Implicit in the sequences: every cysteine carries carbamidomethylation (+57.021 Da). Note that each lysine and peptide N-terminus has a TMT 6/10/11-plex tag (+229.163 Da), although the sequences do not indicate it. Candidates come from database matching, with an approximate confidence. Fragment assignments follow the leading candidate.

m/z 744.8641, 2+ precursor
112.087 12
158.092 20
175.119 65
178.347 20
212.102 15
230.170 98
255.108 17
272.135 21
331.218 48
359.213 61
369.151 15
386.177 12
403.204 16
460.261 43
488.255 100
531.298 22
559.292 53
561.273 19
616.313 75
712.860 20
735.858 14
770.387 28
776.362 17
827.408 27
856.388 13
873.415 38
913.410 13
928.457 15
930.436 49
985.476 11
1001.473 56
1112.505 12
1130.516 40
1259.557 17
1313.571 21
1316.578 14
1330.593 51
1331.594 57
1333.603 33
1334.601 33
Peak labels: 175.119 [y1], 403.204 [y4], 561.273 [y6], 776.362 [y9], 873.415 [y10], 930.436 [y11], 1001.473 [y12], 1130.516 [y13], 359.213 [b1], 488.255 [b2], 559.292 [b3], 616.313 [b4], 770.387 [b6], 827.408 [b7], 928.457 [b8], 985.476 [b9], 158.092 [y1-NH3], 272.135 [y2-NH3], 386.177 [y4-NH3], 856.388 [y10-NH3], 913.410 [y11-NH3], 1112.505 [y13-H2O], 331.218 [a1], 460.261 [a2], 531.298 [a3], 735.858 [prec-H2O++], 212.102 [internal GPG], 112.087 [imm(R-NH3)], 230.170 [tag ion]
Potential peptides:
1) EEAGPGGTGTGGNR | 99%
Mods: only the fixed ones; Chemical formula: C56[13C]4H98N19[15N]O24; Theoretical neutral mass: 1487.7167 Da; Explained intensity: 77%; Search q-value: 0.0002; Source protein: Splicing factor, suppressor of white-apricot homolog (Sfswap, Q3USH5); Protein's organism: Mus musculus; Measured neutral mass: 1487.714 Da; Order not fixed by the main ion series: G11-N13

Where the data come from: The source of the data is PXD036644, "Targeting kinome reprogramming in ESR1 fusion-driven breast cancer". The study covers Homo sapiens and Mus musculus. Cryo-pulverized tumors lysed in 8M urea, LysC/trypsin digested, TMT11 labelled, high-pH RP fractionated (96 to 25 fractions); Fe-NTA phosphopeptide enrichment; Easy-nLC 1200 with Orbitrap Fusion Lumos, HCD. Conditions of this sample: material: patient-derived xenograft tumor; clinical group: ER-positive breast cancer; fraction: 04. The protease here was trypsin. Method used for fragmentation: HCD.